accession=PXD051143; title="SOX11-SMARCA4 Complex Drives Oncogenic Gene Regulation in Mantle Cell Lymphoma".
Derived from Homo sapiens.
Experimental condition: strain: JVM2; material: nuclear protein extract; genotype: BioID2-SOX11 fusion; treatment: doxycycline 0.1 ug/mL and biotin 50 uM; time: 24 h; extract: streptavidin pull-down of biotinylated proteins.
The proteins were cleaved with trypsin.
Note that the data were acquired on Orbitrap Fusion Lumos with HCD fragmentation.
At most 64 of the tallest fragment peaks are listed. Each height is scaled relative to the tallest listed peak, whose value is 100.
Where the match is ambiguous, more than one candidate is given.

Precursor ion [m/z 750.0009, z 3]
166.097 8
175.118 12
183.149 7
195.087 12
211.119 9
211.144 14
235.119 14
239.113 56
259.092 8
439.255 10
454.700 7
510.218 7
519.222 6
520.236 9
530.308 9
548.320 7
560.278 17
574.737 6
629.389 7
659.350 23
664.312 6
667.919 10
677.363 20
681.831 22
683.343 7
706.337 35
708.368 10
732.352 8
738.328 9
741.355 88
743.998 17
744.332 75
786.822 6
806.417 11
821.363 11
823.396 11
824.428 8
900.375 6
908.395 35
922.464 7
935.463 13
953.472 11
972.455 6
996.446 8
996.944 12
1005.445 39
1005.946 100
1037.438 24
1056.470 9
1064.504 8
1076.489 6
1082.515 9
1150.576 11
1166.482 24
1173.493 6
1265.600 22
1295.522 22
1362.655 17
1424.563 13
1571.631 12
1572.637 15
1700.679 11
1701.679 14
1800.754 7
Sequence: HTPLVEFEEEESDK(cm)RESE
Certainty: 75%
Fragment assignments: 183.149: internal PL-CO, 211.119: a2, 211.144: internal PL, 239.113: b2, 259.092: internal EE, 439.255: internal PLVE, 454.700: y7²⁺, 510.218: y8-H2O²⁺, 519.222: y8²⁺, 520.236: y4, 530.308: b5-H2O, 548.320: b5, 574.737: y9-H2O²⁺, 659.350: b6-H2O, 677.363: b6, 706.337: y5, 743.998: parent-H2O³⁺, 806.417: b7-H2O, 821.363: y6, 824.428: b7, 900.375: y14²⁺, 908.395: y7, 935.463: b8-H2O, 953.472: b8, 996.446: y16-H2O²⁺, 996.944: y16-H2O²⁺ iso1, 1005.445: y16²⁺, 1037.438: y8, 1064.504: b9-H2O, 1082.515: b9, 1166.482: y9, 1295.522: y10, 1424.563: y11, 1571.631: y12, 1572.637: y12 iso1, 1700.679: y13, 1701.679: y13 iso1